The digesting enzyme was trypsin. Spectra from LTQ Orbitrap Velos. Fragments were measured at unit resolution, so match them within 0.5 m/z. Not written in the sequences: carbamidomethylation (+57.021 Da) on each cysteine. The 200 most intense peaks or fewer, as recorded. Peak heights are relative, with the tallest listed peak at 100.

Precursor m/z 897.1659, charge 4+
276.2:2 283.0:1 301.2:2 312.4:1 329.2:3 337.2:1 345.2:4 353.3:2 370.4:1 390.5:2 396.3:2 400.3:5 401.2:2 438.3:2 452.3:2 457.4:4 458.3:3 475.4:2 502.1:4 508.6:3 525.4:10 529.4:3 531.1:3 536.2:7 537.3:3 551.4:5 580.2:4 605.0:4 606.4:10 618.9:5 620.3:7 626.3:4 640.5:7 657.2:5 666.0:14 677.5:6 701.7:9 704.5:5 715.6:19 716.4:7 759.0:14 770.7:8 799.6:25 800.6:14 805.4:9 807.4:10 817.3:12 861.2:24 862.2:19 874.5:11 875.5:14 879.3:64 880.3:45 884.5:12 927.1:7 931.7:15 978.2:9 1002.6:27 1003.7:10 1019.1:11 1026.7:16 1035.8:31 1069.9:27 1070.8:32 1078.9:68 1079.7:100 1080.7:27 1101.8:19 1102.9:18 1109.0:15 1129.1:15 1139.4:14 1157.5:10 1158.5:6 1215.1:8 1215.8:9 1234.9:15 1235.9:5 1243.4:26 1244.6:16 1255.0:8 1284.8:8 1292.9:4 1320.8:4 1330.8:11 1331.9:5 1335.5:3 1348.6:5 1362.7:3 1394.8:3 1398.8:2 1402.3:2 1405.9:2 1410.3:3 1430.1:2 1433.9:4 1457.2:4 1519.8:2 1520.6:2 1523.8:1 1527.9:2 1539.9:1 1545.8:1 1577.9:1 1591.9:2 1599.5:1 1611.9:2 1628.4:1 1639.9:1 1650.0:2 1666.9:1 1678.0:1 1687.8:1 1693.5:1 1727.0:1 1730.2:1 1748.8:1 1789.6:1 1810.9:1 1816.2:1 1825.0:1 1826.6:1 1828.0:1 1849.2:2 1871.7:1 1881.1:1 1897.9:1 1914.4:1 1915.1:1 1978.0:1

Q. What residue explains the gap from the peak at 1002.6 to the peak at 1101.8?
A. The difference is 99.2, which corresponds to valine (V), residue mass 99.1.

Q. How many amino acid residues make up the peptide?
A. The peptide has 34 residues.

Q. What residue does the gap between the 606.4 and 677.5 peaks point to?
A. The gap is 71.1, which matches alanine (A), residue mass 71.0.

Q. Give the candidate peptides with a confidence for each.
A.
* VLVNVDSFGAVGDGVSDDTQAFENAWNTACTTPK: 99%

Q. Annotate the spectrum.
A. 345.2 (y3); 525.4 (b5); 606.4 (y5); 640.5 (b6); 666.0 (b14^2+); 677.5 (y6); 715.6 (b15^2+); 759.0 (b16^2+); 770.7 (y13^2+); 807.4 (b17-H2O^2+); 875.5 (y8-NH3); 931.7 (b9); 978.2 (y17^2+); 1002.6 (b10); 1003.7 (b10 M+1); 1026.7 (y18-H2O^2+); 1035.8 (y18^2+); 1078.9 (y19^2+ or y9); 1101.8 (b11); 1157.5 (y21^2+); 1243.4 (y23^2+); 1292.9 (y24^2+); 1330.8 (b14); 1331.9 (b14 M+1)

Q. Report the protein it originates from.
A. endo-polygalacturonase (D5086_0000288620, A0A4U5N031), residues 62 to 95 (shared; other genes: 1).

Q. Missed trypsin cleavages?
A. Zero.

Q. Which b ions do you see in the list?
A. b5, b6, b9, b10, b11, b14, b15 and b16.